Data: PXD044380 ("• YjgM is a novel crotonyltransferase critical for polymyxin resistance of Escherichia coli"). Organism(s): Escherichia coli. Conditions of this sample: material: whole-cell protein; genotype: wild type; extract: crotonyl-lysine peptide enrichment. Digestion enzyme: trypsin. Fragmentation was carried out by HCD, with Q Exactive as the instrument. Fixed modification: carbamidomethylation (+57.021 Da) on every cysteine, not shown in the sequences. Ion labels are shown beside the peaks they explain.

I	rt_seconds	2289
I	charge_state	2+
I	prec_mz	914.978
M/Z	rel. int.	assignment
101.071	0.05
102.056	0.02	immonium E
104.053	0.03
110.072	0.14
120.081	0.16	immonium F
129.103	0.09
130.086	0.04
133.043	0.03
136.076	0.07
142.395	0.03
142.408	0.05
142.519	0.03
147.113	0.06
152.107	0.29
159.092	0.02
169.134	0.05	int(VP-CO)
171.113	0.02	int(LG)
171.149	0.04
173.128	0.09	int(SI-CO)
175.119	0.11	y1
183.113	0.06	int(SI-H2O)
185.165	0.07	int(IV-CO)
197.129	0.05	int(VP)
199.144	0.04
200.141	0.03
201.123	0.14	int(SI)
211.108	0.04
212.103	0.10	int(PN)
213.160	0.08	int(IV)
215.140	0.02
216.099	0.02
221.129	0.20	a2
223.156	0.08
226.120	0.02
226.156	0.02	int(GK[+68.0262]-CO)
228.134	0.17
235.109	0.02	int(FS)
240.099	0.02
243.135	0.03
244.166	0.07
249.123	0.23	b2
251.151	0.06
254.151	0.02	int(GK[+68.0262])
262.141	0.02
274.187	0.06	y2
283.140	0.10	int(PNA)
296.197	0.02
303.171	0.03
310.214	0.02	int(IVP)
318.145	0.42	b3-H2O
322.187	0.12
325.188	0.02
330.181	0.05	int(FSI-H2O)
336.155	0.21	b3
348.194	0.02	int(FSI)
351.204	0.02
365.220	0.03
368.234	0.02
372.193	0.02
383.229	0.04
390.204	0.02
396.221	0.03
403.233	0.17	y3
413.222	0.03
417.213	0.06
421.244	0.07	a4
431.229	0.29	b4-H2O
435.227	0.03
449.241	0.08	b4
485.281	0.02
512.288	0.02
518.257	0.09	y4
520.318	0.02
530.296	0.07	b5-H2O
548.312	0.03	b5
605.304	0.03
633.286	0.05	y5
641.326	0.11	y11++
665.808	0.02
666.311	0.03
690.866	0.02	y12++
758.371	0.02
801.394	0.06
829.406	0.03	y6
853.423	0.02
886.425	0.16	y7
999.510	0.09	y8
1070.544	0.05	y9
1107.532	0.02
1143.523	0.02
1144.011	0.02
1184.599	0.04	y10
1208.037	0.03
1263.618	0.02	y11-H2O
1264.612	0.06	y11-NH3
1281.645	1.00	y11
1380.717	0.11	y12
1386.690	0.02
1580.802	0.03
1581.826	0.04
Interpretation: TFSIVPNALGK[+68.0262]DDEVR (90%)
Modified residues: crotonylation on K11; Calculated mass: 1827.9367 Da; Matched intensity: 66%; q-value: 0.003; Protein: Formate acetyltransferase 1 (pflB, P09373); Residues: 667-682; Species: Escherichia coli; Peptide ends: one end was not made by the enzyme; Order not fixed by the main ion series: T1-F2